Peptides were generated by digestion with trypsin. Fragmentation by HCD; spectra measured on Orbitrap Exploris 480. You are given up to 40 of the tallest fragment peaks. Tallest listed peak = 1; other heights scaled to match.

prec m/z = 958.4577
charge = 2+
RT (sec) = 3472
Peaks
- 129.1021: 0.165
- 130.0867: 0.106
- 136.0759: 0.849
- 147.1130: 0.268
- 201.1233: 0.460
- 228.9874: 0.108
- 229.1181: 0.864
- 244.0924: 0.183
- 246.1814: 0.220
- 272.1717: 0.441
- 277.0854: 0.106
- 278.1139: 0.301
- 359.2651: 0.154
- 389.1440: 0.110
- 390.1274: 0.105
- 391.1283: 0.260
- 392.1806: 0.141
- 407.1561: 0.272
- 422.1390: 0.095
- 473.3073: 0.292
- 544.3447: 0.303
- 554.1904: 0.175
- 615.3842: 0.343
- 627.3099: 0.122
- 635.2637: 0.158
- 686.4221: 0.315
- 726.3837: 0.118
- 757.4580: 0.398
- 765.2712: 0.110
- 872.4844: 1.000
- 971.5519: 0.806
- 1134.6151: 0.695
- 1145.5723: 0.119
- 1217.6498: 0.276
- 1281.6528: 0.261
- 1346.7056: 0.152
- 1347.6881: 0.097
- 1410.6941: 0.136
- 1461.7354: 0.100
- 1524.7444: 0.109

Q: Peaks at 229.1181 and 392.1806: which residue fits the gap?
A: The peaks are 163.0625 apart, matching tyrosine (Y) with residue mass 163.0633.

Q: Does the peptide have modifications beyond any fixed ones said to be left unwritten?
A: Reportable modification: yes; oxidation on M6.

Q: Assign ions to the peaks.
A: 147.11 y1, 246.18 y2, 359.27 y3, 473.31 y4, 544.34 y5, 615.38 y6, 686.42 y7, 757.46 y8, 872.48 y9, 971.55 y10, 1134.62 y11, 1281.65 y12, 1410.69 y13, 1524.74 y14, 229.12 b2, 392.18 b3, 635.26 b5, 129.10 y1-H2O, 130.09 y1-NH3, 1217.65 y12-CH4SO, 765.27 b6-NH3, 201.12 a2, 244.09 internal NE, 277.09 internal EM[Oxidation], 278.11 internal YN, 389.14 internal EYN-H2O, 391.13 internal NEM[Oxidation], 407.16 internal EYN, 554.19 internal YNEM[Oxidation], 136.08 Y immonium

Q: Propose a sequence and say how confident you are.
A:
1. VEYNEM[Oxidation]YVDAAAANLVK: very strong